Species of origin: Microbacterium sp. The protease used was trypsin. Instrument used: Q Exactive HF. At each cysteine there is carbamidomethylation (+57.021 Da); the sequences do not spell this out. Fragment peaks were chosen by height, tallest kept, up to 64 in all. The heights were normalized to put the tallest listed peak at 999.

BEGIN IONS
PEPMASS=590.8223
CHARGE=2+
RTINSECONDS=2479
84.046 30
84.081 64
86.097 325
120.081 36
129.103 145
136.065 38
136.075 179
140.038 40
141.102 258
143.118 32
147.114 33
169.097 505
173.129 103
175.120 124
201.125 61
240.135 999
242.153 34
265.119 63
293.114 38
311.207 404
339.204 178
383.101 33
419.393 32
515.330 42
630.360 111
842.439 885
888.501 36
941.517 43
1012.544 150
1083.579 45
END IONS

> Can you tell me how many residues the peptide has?
The peptide is 11 residues long.

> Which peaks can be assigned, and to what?
175.120 (y1), 515.330 (y4), 630.360 (y5), 842.439 (y7), 941.517 (y8), 1012.544 (y9), 1083.579 (y10), 169.097 (b2), 240.135 (b3), 339.204 (b4), 141.102 (a2), 311.207 (a4), 242.153 (internal-LQ), 84.046 (Imm-Q-NH3), 86.097 (Imm-L/I)

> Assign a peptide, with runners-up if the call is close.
{"PAAVPDDVLQR": "confident"}

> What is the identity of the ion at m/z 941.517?
That peak, m/z 941.517, is y8: the last 8 residues (VPDDVLQR), charge 1+.

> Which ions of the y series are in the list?
y1, y4, y5, y7, y8, y9 and y10.

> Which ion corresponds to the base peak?
The peak at m/z 240.135 is the ion b3, which here means the first 3 residues (PAA), charge 1+.